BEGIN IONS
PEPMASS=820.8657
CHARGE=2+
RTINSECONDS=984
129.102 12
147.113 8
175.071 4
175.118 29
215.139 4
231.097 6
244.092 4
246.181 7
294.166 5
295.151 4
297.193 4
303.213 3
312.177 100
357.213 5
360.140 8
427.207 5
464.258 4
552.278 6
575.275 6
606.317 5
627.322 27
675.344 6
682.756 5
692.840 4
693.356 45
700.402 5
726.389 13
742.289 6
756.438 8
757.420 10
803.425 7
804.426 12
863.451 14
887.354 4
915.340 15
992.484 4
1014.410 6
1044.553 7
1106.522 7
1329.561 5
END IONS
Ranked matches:
1. SSSTGDNEHVSIDHR (0.99)
Molecular formula: C64H101N23O28
Monoisotopic mass: 1639.7186 Da
Precursor error: -1.1 ppm
Explained intensity: 55%
Backbone bonds with an ion: 9 of 14
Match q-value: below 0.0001
Neutral mass: 1639.717 Da
Identified fragments:
y2	312.177
y1	175.118
y5	627.322
b9	915.340
y7	863.451
y6	726.389
y9	1106.522
b10	1014.410
b13	1329.561
y3	427.207
y2-18	294.166
b3-18	244.092
y8	992.484
b2	175.071
y2-17	295.151

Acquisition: Species of origin: Schistosoma mansoni. Sample details: material: male head; time: adult, 45 days after mouse infection; sex: male. Digestion of the proteins employed trypsin.